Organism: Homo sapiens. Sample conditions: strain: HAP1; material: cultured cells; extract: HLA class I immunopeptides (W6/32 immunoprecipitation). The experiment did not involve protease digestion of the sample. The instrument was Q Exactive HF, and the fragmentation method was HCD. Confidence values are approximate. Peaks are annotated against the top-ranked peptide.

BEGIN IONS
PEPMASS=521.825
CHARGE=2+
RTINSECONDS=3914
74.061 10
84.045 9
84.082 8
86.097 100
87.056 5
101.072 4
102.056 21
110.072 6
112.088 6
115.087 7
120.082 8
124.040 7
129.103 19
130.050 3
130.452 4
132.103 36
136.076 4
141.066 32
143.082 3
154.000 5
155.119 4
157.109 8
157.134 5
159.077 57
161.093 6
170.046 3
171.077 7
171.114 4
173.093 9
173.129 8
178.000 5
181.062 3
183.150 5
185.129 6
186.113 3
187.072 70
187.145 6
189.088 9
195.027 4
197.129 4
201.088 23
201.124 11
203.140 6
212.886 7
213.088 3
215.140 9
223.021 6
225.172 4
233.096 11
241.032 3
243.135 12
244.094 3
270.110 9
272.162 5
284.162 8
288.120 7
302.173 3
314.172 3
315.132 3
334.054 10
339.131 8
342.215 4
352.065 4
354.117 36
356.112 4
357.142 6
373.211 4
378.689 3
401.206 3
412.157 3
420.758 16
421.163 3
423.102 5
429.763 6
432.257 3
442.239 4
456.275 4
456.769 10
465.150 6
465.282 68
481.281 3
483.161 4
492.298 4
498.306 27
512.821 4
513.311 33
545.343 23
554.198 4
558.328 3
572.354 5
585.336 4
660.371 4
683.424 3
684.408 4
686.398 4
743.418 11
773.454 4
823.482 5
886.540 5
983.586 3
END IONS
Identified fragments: y1 (132.103), y2 (203.140), y5 (545.343), y6 (660.371), y7 (773.454), y8 (886.540), b4 (498.306), b5 (585.336), b6 (684.408), b7²⁺ (420.758), b8²⁺ (456.275), y2-H2O (185.129), y3-NH3 (342.215), b4-NH3 (481.281), b7-NH3 (823.482), parent-H2O²⁺ (512.821), parent-NH3²⁺ (513.311), imm L/I (86.097), imm R-NH3 (112.088)
Ranking:
- RLLDSVRAI (99%)
Formula: C45H83N15O13; Calculated monoisotopic mass: 1041.6295 Da; Intensity explained: 29%; Bond coverage: 8 of 8; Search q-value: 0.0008; Precursor neutral mass: 1041.635 Da